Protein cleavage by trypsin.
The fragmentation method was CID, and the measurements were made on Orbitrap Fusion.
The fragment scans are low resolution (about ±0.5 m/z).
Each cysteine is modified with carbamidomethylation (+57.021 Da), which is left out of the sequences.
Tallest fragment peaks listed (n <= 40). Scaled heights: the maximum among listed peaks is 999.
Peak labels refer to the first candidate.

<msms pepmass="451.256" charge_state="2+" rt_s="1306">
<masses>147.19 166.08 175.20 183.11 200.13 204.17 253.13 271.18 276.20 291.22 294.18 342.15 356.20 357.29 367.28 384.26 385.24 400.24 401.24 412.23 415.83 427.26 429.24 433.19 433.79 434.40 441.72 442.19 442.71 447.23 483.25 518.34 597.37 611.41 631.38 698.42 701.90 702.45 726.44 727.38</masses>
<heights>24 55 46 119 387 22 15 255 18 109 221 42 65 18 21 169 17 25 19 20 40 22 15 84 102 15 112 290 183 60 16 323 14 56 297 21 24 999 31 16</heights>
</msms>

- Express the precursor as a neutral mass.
  900.497 Da = 2 × (m/z − 1.00728).

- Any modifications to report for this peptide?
  The answer is no.

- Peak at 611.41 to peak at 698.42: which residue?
  Difference 87.01, in line with serine (S) (residue mass 87.03).

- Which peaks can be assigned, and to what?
  147.19 y1 +K
204.17 y2 +G
291.22 y3 +S
447.23 y5 +GV
518.34 y6 +A
631.38 y7 +I
702.45 y8 +A
415.83 y9++ +Q
200.13 b2 +AQ
271.18 b3 +A
384.26 b4 +I
611.41 b7 +AGV
698.42 b8 +S
429.24 y5-H2O
183.11 b2-NH3
253.13 b3-H2O
367.28 b4-NH3
356.20 a4
427.26 a5
442.19 precursor-H2O++
385.24 b4 M+1

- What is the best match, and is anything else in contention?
  - AQAIAGVSGK - 99%

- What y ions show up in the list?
  y1, y2, y3, y5, y6, y7, y8 and y9.

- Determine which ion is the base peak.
  The ion y8 gives the peak at m/z 702.45; it corresponds to the last 8 residues (AIAGVSGK), charge 1+.

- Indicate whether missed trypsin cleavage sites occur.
  No, none.

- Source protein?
  Nucleoside-diphosphate kinase (AB1Y20_009877, A0AB34K7T1), residues 199 to 208.